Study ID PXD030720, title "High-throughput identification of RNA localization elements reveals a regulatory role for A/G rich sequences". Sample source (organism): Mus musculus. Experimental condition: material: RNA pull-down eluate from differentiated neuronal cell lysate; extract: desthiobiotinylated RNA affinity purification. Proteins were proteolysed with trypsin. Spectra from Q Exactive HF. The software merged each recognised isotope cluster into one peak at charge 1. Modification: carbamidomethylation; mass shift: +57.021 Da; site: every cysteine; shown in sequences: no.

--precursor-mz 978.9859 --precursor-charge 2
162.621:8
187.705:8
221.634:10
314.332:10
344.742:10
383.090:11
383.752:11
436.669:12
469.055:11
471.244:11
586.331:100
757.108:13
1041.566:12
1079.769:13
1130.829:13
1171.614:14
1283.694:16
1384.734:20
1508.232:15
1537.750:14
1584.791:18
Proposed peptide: AEGEWTLEVQDIPSQVR [fairly confident, 90%]
Modified residues: none | Theoretical neutral mass: 1955.9589 Da | Precursor mass error: -0.8 ppm | Backbone bonds with an ion: 4 of 16 | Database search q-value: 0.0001 | Protein match: Proprotein convertase subtilisin/kexin type 6 (Pcsk6, F6XJP7) | Position in protein: 588-604 | Taxon: Mus musculus | Measured neutral mass: 1955.957 Da | Order taken from the database: A1-W5, L7-E8, V9-I12, P13-R17
Fragment annotation: 586.331 = y5+, 1041.566 = y9+, 1283.694 = y11+ +LE, 1384.734 = y12+ +T